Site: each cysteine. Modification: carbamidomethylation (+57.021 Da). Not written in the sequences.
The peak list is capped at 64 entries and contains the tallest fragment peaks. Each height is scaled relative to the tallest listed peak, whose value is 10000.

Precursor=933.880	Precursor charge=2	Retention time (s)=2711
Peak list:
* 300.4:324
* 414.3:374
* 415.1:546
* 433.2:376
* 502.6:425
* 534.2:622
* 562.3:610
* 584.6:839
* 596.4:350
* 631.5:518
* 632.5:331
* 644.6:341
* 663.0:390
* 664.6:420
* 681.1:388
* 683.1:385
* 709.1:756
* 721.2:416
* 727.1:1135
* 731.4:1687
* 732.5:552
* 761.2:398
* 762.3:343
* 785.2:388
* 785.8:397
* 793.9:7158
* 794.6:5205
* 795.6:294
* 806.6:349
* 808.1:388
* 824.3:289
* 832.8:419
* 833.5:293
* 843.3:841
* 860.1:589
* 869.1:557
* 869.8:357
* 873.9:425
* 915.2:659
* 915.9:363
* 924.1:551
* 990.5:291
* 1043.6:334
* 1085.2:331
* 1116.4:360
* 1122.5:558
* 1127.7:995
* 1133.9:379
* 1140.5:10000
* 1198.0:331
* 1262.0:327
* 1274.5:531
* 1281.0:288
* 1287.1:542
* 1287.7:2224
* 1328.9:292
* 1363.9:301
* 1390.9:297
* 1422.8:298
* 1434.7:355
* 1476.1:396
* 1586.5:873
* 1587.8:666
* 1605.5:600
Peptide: EGMDFFPLSCDYEEK
Certainty: 99%
Bonds covered: 6 of 14
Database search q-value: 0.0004
Taxon: Acetobacterium wieringae
Stretches of unproven order: E1-D4, L8-S9, D11-K15
Ions assigned:
ion	m/z
b4-H2O+	415.1
b4+	433.2
y5+	683.1
b6-H2O+	709.1
b6+	727.1
b7+	824.3
y6+	843.3
y9-H2O+	1122.5
y9+	1140.5
y10+	1287.7

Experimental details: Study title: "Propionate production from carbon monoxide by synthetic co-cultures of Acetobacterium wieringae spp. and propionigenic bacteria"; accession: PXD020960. Species in the dataset: Acetobacterium wieringae and Anaerotignum neopropionicum DSM 3847. The sample: strain: Acetobacterium wieringae strain JM + Anaerotignum neopropionicum DSM 3847; material: cell pellet; treatment: carbon monoxide with 20 mM acetate; medium: basal medium with 1 mM formate, 0.1 g/L yeast extract, 20 mM acetate, CO/N2/CO2 (50:30:20) headspace; time: day 15; extract: SDS lysate, in-gel trypsin digest; fraction: gel slice 1. The protease used was trypsin. Tandem mass spectra were obtained on LTQ Orbitrap by means of CID fragmentation. MS2 resolution: low (0.5 m/z tolerance).